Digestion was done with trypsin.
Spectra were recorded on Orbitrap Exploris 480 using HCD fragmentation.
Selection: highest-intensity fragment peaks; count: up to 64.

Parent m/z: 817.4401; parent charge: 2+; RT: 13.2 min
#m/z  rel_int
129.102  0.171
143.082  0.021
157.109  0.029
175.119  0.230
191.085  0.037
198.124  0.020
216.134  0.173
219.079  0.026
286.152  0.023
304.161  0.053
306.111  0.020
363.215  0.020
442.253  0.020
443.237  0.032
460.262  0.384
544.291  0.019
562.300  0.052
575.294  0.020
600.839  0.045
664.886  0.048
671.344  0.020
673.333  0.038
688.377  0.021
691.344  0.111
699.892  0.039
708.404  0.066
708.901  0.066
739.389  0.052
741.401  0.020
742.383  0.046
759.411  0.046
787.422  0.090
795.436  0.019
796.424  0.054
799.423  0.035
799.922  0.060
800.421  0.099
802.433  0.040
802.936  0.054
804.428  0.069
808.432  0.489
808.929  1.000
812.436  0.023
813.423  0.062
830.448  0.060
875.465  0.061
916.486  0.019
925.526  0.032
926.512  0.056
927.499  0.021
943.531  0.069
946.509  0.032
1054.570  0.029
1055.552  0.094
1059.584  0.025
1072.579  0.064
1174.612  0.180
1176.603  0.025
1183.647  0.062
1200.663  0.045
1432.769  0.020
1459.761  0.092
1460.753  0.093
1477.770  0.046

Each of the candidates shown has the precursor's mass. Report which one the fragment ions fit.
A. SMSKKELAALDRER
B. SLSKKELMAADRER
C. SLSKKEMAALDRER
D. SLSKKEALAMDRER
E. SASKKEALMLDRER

Candidate A, SMSKKELAALDRER.

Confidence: secure
Fragment matches: 143.082 internal-AA, 157.109 y1-H2O, 175.119 y1, 191.085 a2, 198.124 internal-SK-H2O, 216.134 internal-SK, 219.079 b2, 286.152 y2-H2O, 304.161 y2, 306.111 b3, 442.253 y3-H2O, 443.237 y3-NH3, 460.262 y3, 544.291 b5-H2O, 562.300 b5, 575.294 y4, 600.839 y10++, 664.886 y11++, 671.344 y5-NH3, 673.333 b6-H2O, 688.377 y5, 691.344 b6, 699.892 y12-NH3++, 708.404 y12++, 708.901 y12++ M+1, 741.401 y6-H2O, 742.383 y6-NH3, 759.411 y6, 804.428 b7, 808.432 precursor-H2O++, 808.929 precursor-NH3++, 812.436 y7-H2O, 813.423 y7-NH3, 830.448 y7, 875.465 b8, 925.526 y8-H2O, 926.512 y8-NH3, 943.531 y8, 946.509 b9, 1054.570 y9-H2O, 1055.552 y9-NH3, 1059.584 b10, 1072.579 y9, 1174.612 b11, 1183.647 y10-NH3, 1200.663 y10, 1459.761 b13, 1460.753 b13 M+1